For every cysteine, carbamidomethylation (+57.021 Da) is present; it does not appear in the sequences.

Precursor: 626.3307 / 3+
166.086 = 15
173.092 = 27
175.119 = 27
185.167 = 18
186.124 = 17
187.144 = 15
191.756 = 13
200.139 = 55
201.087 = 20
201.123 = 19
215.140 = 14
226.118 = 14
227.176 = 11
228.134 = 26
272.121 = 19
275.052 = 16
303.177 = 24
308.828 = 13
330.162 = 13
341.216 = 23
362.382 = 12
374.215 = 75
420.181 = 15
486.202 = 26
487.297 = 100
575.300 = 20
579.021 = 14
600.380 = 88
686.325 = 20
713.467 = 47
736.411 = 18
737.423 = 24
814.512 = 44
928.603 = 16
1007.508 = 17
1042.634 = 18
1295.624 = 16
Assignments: 175.119 is y1 +R; 303.177 is y2 +Q; 374.215 is y3 +A; 487.297 is y4 +L; 600.380 is y5 +L; 713.467 is y6 +L; 814.512 is y7 +T; 1042.634 is y9 +DL; 201.087 is b2 +EA; 272.121 is b3 +A; 486.202 is b5-H2O; 686.325 is b7-H2O; 173.092 is a2; 187.144 is internal LT-CO; 201.123 is internal SL; 215.140 is internal LT; 227.176 is internal LL; 330.162 is internal DLT
Proposed peptides:
  EAAMTSLMDLTLLLAQR, 99%
Mods: none | Precursor mass error: -5.1 ppm | Cleavages seen: 10 of 16 | Order not fixed by the main ion series: E1-A2, M4-M8, D9-L10

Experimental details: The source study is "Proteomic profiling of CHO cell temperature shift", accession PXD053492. Taxonomy: Cricetulus griseus. The study asks how lowering culture temperature changes the proteome of a monoclonal antibody-producing CHO-K1 cell line. Shake-flask cultures were grown at 37 °C, and after 48 h some flasks were shifted to 31 °C while the others stayed at 37 °C. Cells were sampled for label-free LC-MS/MS proteomics. Recorded for this sample: strain: CHO-K1 (monoclonal antibody producing); material: cells; medium: SFM-II; treatment: temperature shift to 31 °C. Digested with trypsin. Fragmentation was carried out by HCD, with Orbitrap Eclipse as the instrument.